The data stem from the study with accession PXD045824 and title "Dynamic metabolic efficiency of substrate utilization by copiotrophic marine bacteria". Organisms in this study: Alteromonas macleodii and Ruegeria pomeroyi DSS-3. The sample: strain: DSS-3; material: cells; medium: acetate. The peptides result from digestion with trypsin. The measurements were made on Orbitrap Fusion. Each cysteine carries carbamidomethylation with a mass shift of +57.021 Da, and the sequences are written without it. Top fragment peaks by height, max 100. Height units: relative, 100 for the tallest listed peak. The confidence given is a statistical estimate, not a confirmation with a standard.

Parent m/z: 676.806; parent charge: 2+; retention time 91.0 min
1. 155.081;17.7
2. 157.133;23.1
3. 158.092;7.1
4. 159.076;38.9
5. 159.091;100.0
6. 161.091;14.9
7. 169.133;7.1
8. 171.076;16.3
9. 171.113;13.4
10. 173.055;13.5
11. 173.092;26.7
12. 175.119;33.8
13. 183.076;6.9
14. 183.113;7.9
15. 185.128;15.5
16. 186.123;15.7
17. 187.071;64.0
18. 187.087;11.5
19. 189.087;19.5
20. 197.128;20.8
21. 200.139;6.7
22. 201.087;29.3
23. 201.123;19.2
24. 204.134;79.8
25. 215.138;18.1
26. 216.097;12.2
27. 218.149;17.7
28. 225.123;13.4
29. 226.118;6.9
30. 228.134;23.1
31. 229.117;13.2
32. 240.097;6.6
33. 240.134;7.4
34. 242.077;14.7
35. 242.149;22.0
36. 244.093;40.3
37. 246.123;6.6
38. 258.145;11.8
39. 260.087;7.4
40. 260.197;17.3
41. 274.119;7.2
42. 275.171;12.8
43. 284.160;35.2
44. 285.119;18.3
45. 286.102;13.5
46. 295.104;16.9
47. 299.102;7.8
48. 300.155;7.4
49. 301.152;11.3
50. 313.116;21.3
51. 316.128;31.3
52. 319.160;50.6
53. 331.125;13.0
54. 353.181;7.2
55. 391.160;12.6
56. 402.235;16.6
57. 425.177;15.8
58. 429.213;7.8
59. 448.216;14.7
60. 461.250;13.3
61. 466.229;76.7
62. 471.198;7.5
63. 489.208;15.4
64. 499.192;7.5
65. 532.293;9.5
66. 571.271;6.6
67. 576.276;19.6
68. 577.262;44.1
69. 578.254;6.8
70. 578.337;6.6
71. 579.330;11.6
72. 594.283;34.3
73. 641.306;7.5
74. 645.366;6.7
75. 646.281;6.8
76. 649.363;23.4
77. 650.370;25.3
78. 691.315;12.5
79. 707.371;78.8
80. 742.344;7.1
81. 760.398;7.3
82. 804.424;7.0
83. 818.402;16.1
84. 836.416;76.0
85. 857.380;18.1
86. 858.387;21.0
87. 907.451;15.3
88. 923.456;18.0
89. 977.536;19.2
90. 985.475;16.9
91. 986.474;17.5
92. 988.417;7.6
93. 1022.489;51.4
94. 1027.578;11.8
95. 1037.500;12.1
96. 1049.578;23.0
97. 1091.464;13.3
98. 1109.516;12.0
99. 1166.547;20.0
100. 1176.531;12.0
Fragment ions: y2 204.134, y3 319.160, y4 466.229, y5 594.283, y6 707.371, y7 836.416, y8 1022.489, y9 1109.516, y10 1166.547, b2 187.071, b3 244.093, b4 331.125, y2-H2O 186.123, y3-H2O 301.152, y4-H2O 448.216, y5-H2O 576.276, y5-NH3 577.262, y7-H2O 818.402, b4-H2O 313.116, b5-H2O 499.192, a2 159.076, a3 216.097, internal-DG 173.055, internal-DGS-H2O 242.077, internal-LQ 242.149, internal-SW-CO 246.123, internal-DGS 260.087, internal-SW 274.119, internal-WE 316.128, internal-QFD 391.160, internal-WEL 429.213, imm W 159.091
Best candidate: ADGSWELQFDGK 99%
Elemental formula: C60H85N15O21 | Intensity explained: 51% | Bonds covered: 9 of 11 | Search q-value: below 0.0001 | Protein match: Vitamin B12-dependent ribonucleotide reductase (SPO3194, Q5LNK9) | Position in protein: 207-218 | Precursor neutral mass: 1351.597 Da